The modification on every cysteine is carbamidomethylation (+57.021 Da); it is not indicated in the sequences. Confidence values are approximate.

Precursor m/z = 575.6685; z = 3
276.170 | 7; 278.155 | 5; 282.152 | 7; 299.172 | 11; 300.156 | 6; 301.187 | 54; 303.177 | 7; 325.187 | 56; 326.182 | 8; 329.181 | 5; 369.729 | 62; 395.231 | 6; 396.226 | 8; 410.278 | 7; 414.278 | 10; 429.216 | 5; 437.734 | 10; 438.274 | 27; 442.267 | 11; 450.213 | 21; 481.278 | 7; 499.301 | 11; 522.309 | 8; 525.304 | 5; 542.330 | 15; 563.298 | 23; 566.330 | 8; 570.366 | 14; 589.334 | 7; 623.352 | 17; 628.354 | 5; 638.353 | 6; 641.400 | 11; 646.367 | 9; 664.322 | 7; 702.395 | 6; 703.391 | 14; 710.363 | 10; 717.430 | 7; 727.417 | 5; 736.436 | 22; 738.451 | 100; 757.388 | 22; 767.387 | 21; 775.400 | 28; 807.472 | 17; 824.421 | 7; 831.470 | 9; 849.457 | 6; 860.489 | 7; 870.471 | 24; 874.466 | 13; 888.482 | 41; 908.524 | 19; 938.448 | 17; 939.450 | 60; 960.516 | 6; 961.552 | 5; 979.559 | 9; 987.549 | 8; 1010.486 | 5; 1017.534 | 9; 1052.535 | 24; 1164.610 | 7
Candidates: {"EGLFKAEIVPVQIPGK": "99%"}
Modifications: none; Precursor error: -2.1 ppm; Precursor neutral mass: 1723.984 Da; Stretches of unproven order: E1-L3, F4-E7, Q12-I13, P14-K16
Peak annotations: 276.170 [int FK]; 300.156 [b3]; 301.187 [y3]; 325.187 [int PVQ]; 329.181 [int KAE]; 369.729 [y7^2]; 396.226 [int QIPG]; 429.216 [b4-H2O]; 438.274 [int PVQI]; 442.267 [int KAEI]; 525.304 [y5-NH3]; 542.330 [y5]; 641.400 [y6]; 738.451 [y7]; 757.388 [b7-H2O]; 775.400 [b7]; 860.489 [a8]; 870.471 [b8-H2O]; 888.482 [b8]; 987.549 [b9]
Likely interfering peptide: KLGTGLFGGEGFIM(+15.99)QR, 3+, precursor 576.30. Ions: 303.177 [y2]; 450.213 [y3]; 563.298 [y4]; 570.366 [b6]; 710.363 [y5]; 717.430 [b7]; 767.387 [y6]; 831.470 [b9]; 960.516 [b10]; 1017.534 [b11]; 1164.610 [b12]

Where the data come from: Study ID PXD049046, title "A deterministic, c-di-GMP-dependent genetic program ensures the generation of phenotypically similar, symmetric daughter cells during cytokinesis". Sampled organism(s): Myxococcus xanthus. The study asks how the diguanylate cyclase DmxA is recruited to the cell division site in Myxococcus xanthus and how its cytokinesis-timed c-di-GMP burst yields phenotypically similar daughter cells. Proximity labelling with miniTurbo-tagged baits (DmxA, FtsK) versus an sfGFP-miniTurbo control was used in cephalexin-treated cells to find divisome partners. Conditions of this sample: material: cells; treatment: biotin 100 µM and cephalexin 35 µg/ml; time: 4 h; medium: 1% CTT liquid medium; extract: streptavidin enrichment of biotinylated proteins, on-bead tryptic digest. Cleaved with trypsin. Spectra from Orbitrap Exploris 480, fragmentation method HCD.